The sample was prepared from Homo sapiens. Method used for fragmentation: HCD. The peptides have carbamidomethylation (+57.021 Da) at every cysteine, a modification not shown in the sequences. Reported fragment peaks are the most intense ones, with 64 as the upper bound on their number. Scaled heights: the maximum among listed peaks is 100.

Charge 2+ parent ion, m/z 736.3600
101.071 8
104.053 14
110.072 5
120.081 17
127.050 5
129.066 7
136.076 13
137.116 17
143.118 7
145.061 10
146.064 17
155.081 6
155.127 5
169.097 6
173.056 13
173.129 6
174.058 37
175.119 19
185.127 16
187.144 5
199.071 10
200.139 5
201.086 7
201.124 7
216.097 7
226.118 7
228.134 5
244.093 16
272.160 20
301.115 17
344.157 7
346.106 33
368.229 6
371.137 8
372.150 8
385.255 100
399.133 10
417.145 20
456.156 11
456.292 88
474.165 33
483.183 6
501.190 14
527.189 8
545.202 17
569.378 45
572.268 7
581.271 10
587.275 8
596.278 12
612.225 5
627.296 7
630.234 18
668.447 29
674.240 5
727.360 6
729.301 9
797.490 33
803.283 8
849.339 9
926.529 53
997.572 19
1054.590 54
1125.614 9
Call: [Carbamyl]-MDGAGAEEVLAPLR
Estimated confidence: confident, 99%
Mods: carbamylation on the N-terminus | Organism: Homo sapiens | Order not fixed by the main ion series: M1-G3, P12-L13
Peak annotations:
101.071 8 internal-GA-28
104.053 14 Imm-M
110.072 5 none
120.081 17 none
127.050 5 none
129.066 7 internal-GA
136.076 13 none
137.116 17 none
143.118 7 none
145.061 10 internal-DG-28
146.064 17 none
155.081 6 none
155.127 5 none
169.097 6 internal-AP
173.056 13 internal-DG
173.129 6 none
174.058 37 none
175.119 19 y1
185.127 16 internal-LA
187.144 5 none
199.071 10 none
200.139 5 none
201.086 7 internal-AE
201.124 7 none
216.097 7 none
226.118 7 none
228.134 5 none
244.093 16 internal-DGA
272.160 20 none
301.115 17 internal-DGAG
344.157 7 none
346.106 33 none
368.229 6 y3-17
371.137 8 none
372.150 8 none
385.255 100 y3
399.133 10 none
417.145 20 none
456.156 11 none
456.292 88 y4
474.165 33 none
483.183 6 none
501.190 14 none
527.189 8 none
545.202 17 none
569.378 45 y5
572.268 7 none
581.271 10 none
587.275 8 none
596.278 12 none
612.225 5 none
627.296 7 none
630.234 18 none
668.447 29 y6
674.240 5 none
727.360 6 p-18(2+)
729.301 9 none
797.490 33 y7
803.283 8 none
849.339 9 none
926.529 53 y8
997.572 19 y9
1054.590 54 y10
1125.614 9 y11